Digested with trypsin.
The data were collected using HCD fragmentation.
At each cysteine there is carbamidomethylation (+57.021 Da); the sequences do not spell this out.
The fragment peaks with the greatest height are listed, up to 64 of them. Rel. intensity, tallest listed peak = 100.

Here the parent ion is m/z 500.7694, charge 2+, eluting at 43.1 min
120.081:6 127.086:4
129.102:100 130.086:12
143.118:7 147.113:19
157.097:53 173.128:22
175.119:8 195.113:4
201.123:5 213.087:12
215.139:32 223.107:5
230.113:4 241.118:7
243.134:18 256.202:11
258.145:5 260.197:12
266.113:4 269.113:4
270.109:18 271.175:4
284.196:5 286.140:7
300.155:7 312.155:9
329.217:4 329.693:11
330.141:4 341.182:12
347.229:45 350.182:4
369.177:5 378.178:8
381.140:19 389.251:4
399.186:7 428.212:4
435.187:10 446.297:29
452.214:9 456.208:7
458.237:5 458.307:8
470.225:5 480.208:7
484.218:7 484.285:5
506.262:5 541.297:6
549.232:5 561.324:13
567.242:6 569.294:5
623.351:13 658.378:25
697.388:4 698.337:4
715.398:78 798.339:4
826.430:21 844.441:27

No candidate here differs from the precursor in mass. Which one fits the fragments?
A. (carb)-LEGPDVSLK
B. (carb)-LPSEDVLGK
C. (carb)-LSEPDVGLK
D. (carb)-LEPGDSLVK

(carb)-LEGPDVSLK, listed as A. Matches (b and y ions) = 11 for A, 5 for B, 5 for C and 7 for D.

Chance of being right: 99%
Assigned peaks:
- a1, 129.102
- y1-17, 130.086
- y1, 147.113
- b1, 157.097
- internal SL-28, 173.128
- internal SL, 201.123
- internal PD, 213.087
- y4-17(2+), 215.139
- a2, 258.145
- y2, 260.197
- internal GPD, 270.109
- b2, 286.140
- internal PDV, 312.155
- y3-18, 329.217
- y6(2+), 329.693
- y3, 347.229
- internal GPDV, 369.177
- internal PDVS, 399.186
- y4, 446.297
- y5, 561.324
- y6, 658.378
- y7-18, 697.388
- y7, 715.398
- y8-18, 826.430
- y8, 844.441